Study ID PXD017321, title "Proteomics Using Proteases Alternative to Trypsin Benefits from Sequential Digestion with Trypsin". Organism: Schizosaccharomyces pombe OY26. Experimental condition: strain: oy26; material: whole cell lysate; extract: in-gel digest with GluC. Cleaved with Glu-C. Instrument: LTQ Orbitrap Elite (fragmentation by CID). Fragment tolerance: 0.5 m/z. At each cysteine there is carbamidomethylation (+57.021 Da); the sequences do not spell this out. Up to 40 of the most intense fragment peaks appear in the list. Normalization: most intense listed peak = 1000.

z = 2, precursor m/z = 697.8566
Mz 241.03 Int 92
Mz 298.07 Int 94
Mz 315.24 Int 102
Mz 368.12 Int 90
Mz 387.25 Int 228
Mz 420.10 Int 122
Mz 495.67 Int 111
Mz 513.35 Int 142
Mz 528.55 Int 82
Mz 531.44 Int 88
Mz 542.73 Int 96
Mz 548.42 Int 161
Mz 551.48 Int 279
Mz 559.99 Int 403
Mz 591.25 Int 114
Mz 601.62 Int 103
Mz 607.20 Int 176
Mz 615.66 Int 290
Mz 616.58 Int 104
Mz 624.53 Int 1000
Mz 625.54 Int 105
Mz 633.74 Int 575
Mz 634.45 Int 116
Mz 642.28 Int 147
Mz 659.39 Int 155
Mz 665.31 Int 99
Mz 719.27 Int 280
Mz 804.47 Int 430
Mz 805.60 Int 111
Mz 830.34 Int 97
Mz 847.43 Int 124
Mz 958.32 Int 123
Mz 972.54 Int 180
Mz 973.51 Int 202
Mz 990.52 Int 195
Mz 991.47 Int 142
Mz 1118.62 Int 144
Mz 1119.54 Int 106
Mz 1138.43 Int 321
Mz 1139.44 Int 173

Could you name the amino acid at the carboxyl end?
E, glutamate.

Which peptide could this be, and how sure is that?
KKYQQKWQEE (confidence 0.99)

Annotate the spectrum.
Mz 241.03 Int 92 [unassigned]
Mz 298.07 Int 94 [unassigned]
Mz 315.24 Int 102 [unassigned]
Mz 368.12 Int 90 [unassigned]
Mz 387.25 Int 228 [y3-H2O+]
Mz 420.10 Int 122 [unassigned]
Mz 495.67 Int 111 [unassigned]
Mz 513.35 Int 142 [unassigned]
Mz 528.55 Int 82 [unassigned]
Mz 531.44 Int 88 [b4-NH3+]
Mz 542.73 Int 96 [unassigned]
Mz 548.42 Int 161 [b4+]
Mz 551.48 Int 279 [unassigned]
Mz 559.99 Int 403 [b8++]
Mz 591.25 Int 114 [y4+]
Mz 601.62 Int 103 [unassigned]
Mz 607.20 Int 176 [unassigned]
Mz 615.66 Int 290 [unassigned]
Mz 616.58 Int 104 [unassigned]
Mz 624.53 Int 1000 [b9++]
Mz 625.54 Int 105 [unassigned]
Mz 633.74 Int 575 [y9++]
Mz 634.45 Int 116 [unassigned]
Mz 642.28 Int 147 [unassigned]
Mz 659.39 Int 155 [b5-NH3+]
Mz 665.31 Int 99 [unassigned]
Mz 719.27 Int 280 [y5+]
Mz 804.47 Int 430 [b6+]
Mz 805.60 Int 111 [b6+ isotope]
Mz 830.34 Int 97 [y6-NH3+]
Mz 847.43 Int 124 [y6+]
Mz 958.32 Int 123 [unassigned]
Mz 972.54 Int 180 [b7-H2O+]
Mz 973.51 Int 202 [b7-NH3+]
Mz 990.52 Int 195 [b7+]
Mz 991.47 Int 142 [b7+ isotope]
Mz 1118.62 Int 144 [b8+]
Mz 1119.54 Int 106 [b8+ isotope]
Mz 1138.43 Int 321 [y8+]
Mz 1139.44 Int 173 [y8+ isotope]